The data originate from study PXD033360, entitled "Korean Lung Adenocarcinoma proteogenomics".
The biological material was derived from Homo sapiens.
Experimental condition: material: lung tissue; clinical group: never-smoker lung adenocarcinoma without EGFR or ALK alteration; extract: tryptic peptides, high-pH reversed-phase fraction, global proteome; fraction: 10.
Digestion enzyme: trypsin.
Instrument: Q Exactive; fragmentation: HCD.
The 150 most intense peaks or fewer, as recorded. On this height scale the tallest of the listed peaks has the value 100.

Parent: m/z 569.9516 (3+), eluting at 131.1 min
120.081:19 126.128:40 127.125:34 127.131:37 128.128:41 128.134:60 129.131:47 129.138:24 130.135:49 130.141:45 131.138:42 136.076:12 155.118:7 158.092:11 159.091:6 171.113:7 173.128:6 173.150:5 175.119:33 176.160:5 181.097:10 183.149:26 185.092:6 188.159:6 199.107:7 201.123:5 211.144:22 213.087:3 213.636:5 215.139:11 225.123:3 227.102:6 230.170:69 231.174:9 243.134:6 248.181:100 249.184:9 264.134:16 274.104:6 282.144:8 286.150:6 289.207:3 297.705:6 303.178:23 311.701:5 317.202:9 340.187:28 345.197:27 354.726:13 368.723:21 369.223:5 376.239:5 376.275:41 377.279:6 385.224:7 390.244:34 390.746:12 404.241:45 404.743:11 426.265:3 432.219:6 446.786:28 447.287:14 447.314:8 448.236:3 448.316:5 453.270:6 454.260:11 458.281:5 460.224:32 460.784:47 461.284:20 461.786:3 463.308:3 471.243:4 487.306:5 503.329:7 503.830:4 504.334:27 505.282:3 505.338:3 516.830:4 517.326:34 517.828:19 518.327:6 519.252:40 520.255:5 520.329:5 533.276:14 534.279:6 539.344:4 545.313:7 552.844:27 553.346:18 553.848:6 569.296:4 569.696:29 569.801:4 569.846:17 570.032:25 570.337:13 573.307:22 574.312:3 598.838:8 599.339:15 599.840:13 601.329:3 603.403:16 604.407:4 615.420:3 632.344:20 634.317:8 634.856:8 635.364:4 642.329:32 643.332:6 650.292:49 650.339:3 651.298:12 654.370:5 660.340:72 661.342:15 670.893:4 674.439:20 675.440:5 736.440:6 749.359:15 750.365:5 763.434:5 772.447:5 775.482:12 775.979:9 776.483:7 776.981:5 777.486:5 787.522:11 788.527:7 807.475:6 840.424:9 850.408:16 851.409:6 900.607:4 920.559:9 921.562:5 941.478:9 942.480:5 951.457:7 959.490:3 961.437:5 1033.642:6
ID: [TMT6plex]-N[Deamidated]DLSPTTVMSEGAR [confident]
Theoretical neutral mass: 1706.8348 Da | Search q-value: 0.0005 | Taxon: Homo sapiens | Measured neutral mass: 1706.833 Da | Order not shown by the fragments: G12-A13
Fragment matches: 175.119 [y1], 303.178 [y3], 432.219 [y4], 519.252 [y5], 650.292 [y6], 749.359 [y7], 850.408 [y8], 951.457 [y9], 345.197 [b1], 460.224 [b2], 573.307 [b3], 660.340 [b4], 959.490 [b7], 158.092 [y1-NH3], 286.150 [y3-NH3], 642.329 [b4-H2O], 840.424 [b6-H2O], 941.478 [b7-H2O], 317.202 [a1], 545.313 [a3], 632.344 [a4], 274.104 [internal SEG], 230.170 [whole tag], 126.128 [reporter ion], 127.125 [reporter ion], 127.131 [reporter ion], 128.128 [reporter ion], 128.134 [reporter ion], 129.131 [reporter ion], 129.138 [reporter ion], 130.135 [reporter ion], 130.141 [reporter ion], 131.138 [reporter ion], 231.174 [whole tag isotope], 520.255 [y5 isotope], 574.312 [b3 isotope], 643.332 [b4-H2O isotope], 651.298 [y6 isotope], 661.342 [b4 isotope], 750.365 [y7 isotope], 851.409 [y8 isotope], 942.480 [b7-H2O isotope]